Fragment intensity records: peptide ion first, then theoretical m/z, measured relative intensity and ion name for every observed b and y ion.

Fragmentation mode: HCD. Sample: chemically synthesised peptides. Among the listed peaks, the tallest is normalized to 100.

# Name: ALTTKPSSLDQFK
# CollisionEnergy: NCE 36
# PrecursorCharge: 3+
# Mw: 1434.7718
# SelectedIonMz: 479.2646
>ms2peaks
147.113 12 = y1, 185.128 28 = b2, 286.176 2 = b3, 294.181 16 = y2, 325.679 1 = y5++
422.240 15 = y3, 461.237 11 = y8++, 507.777 1 = b10++, 525.285 16 = y9++, 537.267 22 = y4
571.806 1 = b11++, 575.809 1 = y10++, 626.333 5 = y11++, 645.340 1 = b12++, 650.351 7 = y5
682.875 1 = y12++, 737.383 11 = y6, 824.415 14 = y7, 921.468 100 = y8, 1014.547 1 = b10
1049.563 5 = y9, 1150.610 1 = y10

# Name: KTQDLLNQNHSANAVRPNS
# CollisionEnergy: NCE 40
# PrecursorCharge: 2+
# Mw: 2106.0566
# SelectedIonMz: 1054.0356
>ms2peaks
220.093 7 = y2, 230.150 15 = b2, 317.146 47 = y3, 358.208 20 = b3, 473.235 93 = b4
473.247 93 = y4, 526.765 4 = y10++, 572.315 23 = y5, 586.320 25 = b5, 643.352 33 = y6
699.404 16 = b6, 704.837 4 = y13++, 757.395 34 = y7, 761.379 4 = y14++, 813.446 7 = b7
828.432 59 = y8, 915.464 100 = y9, 941.505 4 = b8, 1052.523 69 = y10, 1166.566 40 = y11
1294.625 19 = y12, 1408.668 28 = y13, 1521.752 5 = y14

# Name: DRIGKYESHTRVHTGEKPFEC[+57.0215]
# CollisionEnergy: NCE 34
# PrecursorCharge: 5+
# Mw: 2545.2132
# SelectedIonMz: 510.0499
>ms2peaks
179.048 100 = y1, 272.135 10 = b2, 285.672 1 = b5++, 308.091 3 = y2, 362.849 1 = b9+++
367.203 5 = b6++, 385.219 3 = b3, 431.725 4 = b7++, 442.241 11 = b4, 448.565 3 = b11+++
455.159 1 = y3, 475.241 2 = b8++, 481.588 2 = b12+++, 527.274 23 = b13+++, 543.770 4 = b9++
552.212 4 = y4, 560.957 2 = b14+++, 562.267 2 = y14+++, 570.336 10 = b5, 579.964 4 = b15+++
594.294 2 = b10++, 605.281 2 = y15+++, 622.978 18 = b16+++, 665.677 5 = b17+++, 672.344 2 = b11++
680.307 2 = y5, 680.327 2 = y11++, 698.028 1 = b18+++, 721.879 2 = b12++, 730.851 1 = y12++
733.399 1 = b6, 790.408 3 = b13++, 862.442 2 = b7, 866.371 1 = y7, 933.964 5 = b16++

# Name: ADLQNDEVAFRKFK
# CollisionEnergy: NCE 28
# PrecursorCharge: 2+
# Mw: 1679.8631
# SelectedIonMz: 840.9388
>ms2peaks
147.113 9 = y1, 187.071 5 = b2, 294.181 18 = y2, 300.155 19 = b3, 422.276 8 = y3
428.214 11 = b4, 512.801 2 = y8++, 542.257 5 = b5, 578.377 15 = y4, 627.336 8 = y10++
657.284 14 = b6, 691.365 25 = y11++, 694.352 4 = b12++, 725.446 16 = y5, 747.907 100 = y12++
767.886 29 = b13++, 786.326 7 = b7, 796.483 39 = y6, 805.420 8 = y13++, 885.395 3 = b8
895.551 19 = y7, 1024.594 33 = y8, 1139.621 22 = y9, 1253.664 34 = y10, 1259.601 5 = b11
1381.722 7 = y11, 1387.696 7 = b12